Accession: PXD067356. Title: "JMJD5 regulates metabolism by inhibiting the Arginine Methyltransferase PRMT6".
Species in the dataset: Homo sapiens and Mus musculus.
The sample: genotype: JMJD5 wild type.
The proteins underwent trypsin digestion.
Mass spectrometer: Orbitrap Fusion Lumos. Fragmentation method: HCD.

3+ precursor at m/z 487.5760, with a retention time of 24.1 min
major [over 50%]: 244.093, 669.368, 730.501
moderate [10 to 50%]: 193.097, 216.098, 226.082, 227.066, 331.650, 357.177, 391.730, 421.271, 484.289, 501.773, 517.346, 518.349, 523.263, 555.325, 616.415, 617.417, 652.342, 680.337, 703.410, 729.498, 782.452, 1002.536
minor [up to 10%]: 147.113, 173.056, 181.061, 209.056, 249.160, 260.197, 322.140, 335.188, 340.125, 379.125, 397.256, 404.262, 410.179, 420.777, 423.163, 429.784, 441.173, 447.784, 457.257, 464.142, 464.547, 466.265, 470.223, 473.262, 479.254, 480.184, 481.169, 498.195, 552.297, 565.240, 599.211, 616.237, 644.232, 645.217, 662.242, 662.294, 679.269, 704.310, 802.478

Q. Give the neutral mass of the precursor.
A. Mass (neutral) 1459.706 Da, computed as (m/z − 1.00728) × 3.

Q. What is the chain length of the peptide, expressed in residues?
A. Residue count: 13.

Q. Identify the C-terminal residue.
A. That is lysine (K).

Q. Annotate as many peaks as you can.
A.
* 147.113 = y1
* 216.098 = a2
* 226.082 = b2-H2O
* 227.066 = b2-NH3
* 244.093 = b2
* 260.197 = y2
* 322.140 = int TGY
* 335.188 = y6++
* 340.125 = b3-H2O
* 391.730 = y7++
* 397.256 = y3
* 410.179 = int NASH
* 441.173 = b4-H2O
* 473.262 = y8++
* 484.289 = y4
* 498.195 = b5-H2O
* 501.773 = y9++
* 552.297 = y10++
* 555.325 = y5
* 652.342 = y6-NH3
* 662.242 = b6-NH3
* 669.368 = y6
* 679.269 = b6
* 782.452 = y7
* 1002.536 = y9

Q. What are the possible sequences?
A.
- ENNTGYINASHIK | 0.99
Probable second peptide in the scan: DQLVLRTK/2 at m/z 486.80, with b3 357.177, y3 404.262, y4 517.346, y5 616.415, y6 729.498